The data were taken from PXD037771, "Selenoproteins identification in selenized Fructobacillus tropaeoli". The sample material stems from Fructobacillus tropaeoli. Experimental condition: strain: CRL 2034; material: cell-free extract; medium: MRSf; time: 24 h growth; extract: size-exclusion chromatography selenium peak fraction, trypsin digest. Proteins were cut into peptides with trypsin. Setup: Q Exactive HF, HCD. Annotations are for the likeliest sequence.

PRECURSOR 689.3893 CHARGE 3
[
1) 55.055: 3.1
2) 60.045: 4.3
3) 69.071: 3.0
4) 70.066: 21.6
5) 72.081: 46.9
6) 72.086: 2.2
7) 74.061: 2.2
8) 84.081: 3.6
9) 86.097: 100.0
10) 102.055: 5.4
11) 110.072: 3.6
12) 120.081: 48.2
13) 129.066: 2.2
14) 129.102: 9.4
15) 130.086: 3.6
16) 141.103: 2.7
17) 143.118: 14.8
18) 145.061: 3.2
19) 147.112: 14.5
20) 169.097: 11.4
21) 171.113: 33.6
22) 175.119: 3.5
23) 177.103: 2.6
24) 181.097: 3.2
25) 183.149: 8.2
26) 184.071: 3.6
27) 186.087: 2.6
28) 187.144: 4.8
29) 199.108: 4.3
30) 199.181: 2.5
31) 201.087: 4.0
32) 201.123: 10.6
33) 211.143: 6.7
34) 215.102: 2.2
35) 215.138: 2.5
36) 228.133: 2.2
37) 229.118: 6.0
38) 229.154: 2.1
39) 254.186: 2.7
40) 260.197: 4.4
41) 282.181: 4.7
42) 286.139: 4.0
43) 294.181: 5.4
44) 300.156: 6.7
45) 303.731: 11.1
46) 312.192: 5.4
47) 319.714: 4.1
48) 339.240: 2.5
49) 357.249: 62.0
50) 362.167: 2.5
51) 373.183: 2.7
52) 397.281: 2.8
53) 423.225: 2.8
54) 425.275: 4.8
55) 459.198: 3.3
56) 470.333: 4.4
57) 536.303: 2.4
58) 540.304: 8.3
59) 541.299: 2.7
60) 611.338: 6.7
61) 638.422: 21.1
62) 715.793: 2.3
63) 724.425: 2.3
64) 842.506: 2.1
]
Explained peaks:
ion	m/z
y1 +K	147.112
y1^2+	74.061
y2 +L	260.197
y3 +P	357.249
y4 +I	470.333
y6 +PA	638.422
y6^2+	319.714
y8 +GF	842.506
b2 +VA	171.113
b3 +E	300.156
b6 +PTL	611.338
b7 +I	724.425
y1-H2O	129.102
y1-NH3	130.086
y3-H2O	339.240
a2	143.118
int. GA	129.066
int. PA-CO	141.103
int. GS	145.061
int. PA	169.097
int. PT-H2O	181.097
int. IP-CO	183.149
int. GAG	186.087
int. TL-CO	187.144
int. PT	199.108
int. AE	201.087
int. ID-CO	201.123
int. IP	211.143
int. TL	215.138
int. ID	229.118
int. PAI	282.181
int. DIG	286.139
int. PTL-H2O	294.181
int. PTL	312.192
int. AGFP	373.183
int. PTLI	425.275
int. PTLID	540.304
imm S	60.045
imm P	70.066
imm V	72.081
imm K-NH3	84.081
imm L/I	86.097
imm E	102.055
imm F	120.081
Proposed peptide: VAEPTLIDIGSGAGFPAIPLK (prob. 0.99)
Modifications: none
Formula: C96H156N22O28
Calculated monoisotopic mass: 2065.1459 Da
Precursor mass error: +0.1 ppm
Cleavages seen: 10 of 20
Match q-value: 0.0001
Neutral mass: 2065.146 Da